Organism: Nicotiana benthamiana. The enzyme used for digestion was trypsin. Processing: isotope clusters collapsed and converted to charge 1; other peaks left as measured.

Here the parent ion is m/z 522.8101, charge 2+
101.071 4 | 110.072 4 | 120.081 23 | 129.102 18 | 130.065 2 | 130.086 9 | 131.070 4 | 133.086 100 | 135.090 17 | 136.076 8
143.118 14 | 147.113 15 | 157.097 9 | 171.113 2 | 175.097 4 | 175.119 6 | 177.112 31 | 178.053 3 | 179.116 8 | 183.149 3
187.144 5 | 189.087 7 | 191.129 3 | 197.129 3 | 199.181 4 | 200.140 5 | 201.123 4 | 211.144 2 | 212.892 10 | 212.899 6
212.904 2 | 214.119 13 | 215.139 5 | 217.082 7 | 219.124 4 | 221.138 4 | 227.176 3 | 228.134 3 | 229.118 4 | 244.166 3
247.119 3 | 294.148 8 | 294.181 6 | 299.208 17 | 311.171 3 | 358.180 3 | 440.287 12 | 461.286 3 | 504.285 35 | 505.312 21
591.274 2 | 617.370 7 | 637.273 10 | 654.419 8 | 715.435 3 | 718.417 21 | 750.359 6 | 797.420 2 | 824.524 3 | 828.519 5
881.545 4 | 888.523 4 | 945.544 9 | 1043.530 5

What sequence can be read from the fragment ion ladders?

The neutral mass calculated from the precursor m/z 522.8101 and charge 2+ is 1043.606 Da.

y series, reading in from the C-terminus, initial value water plus a proton (19.018):
y1 147.113: +128.095 = K
y2 294.148: +147.035 = M(+15.99)
y4 504.285: +210.137 = perhaps L/I + P (order unknown)
y5 617.370: +113.085 = L/I
y6 718.417: +101.047 = T
y8 888.523: +170.106 = perhaps A + V, or G + L/I (order unknown)
y9 945.544: +57.021 = G
Last y -> MH+ (whole peptide): 99.07 = V

With a proton (1.007) as the starting point, the b ladder from the N-terminus reads:
b? 157.097: +156.090 = perhaps R, or G + V (order unknown)
b? 214.119: +57.022 = G

Joining the ladders at b 214.119 and y 718.417: 113.08 = L/I

These singly charged ions give only part of the sequence: VGGLTL{210.137}M(ox)K. I and L are not distinguished.

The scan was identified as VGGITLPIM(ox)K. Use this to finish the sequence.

PI accounts for the 210.137 gap (calc. 210.137).
Its calculated mass is 1043.605 Da, and the precursor gives 1043.606.

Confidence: very strong
Fragment ions: y4 504.285 | y6 718.417 | a2 129.102 | y1 147.113 | b3 214.119 | y4-CH4SO 440.287 | y9 945.544 | b2 157.097 | y1-NH3 130.086 | y2 294.148 | y6-CH4SO 654.419 | y5 617.370 | y9-CH4SO 881.545 | y8 888.523 | y8-CH4SO 824.524 | int. PIM(ox) 358.180 | int. GGI 228.134